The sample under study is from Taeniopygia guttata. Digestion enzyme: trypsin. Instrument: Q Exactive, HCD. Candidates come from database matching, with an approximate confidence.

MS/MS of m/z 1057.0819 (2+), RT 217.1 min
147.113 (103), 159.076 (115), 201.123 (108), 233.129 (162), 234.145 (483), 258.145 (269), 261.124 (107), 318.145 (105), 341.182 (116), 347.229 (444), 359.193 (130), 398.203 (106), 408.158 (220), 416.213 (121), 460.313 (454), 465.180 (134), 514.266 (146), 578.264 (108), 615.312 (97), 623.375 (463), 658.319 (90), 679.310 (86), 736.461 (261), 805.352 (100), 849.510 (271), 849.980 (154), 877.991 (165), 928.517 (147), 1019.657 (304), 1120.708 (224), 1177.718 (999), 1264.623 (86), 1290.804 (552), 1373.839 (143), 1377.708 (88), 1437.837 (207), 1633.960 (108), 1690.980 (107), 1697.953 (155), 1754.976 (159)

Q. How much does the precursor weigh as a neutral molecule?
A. 2112.149 Da, calculated as (m/z − 1.00728) × 2.

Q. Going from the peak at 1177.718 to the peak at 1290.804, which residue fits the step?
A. The spacing comes out at 113.086. That corresponds to leucine or isoleucine (L/I), residue mass 113.084.

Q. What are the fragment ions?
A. y1 +K = 147.113, y2 +S = 234.145, y3 +L = 347.229, y4 +L = 460.313, y5 +Y = 623.375, y6 +L = 736.461, y9 +GLL = 1019.657, y11 +GT = 1177.718, y12 +L = 1290.804, y13 +M(ox) = 1437.837, y15 +PY = 1697.953, y16 +G = 1754.976, y16²⁺ = 877.991, y17²⁺ +T = 928.517, b2 +TG = 159.076, b3 +V = 258.145, b4 +T = 359.193, b5 +G = 416.213, b13 = 1264.623, b14 +L = 1377.708, y13-CH4SO = 1373.839, y15-CH4SO = 1633.960, y16-CH4SO = 1690.980, b4-H2O = 341.182, b5-H2O = 398.203, b7-H2O = 658.319, b8-H2O = 805.352, VT internal = 201.123, PY-CO internal = 233.129, PY internal = 261.124, GPY internal = 318.145, PYM(ox) internal = 408.158, GPYM(ox) internal = 465.180, PYM(ox)LG internal = 578.264, PYM(ox)LGT internal = 679.310

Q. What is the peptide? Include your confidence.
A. TGVTGPYM(ox)LGTGLLLYLLSK
P(correct): 0.99
Next best: none

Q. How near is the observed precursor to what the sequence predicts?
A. Theory gives m/z 1057.0843; the error is then -2.3 ppm.

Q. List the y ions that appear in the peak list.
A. y1, y2, y3, y4, y5, y6, y9, y11, y12, y13, y15, y16 and y17.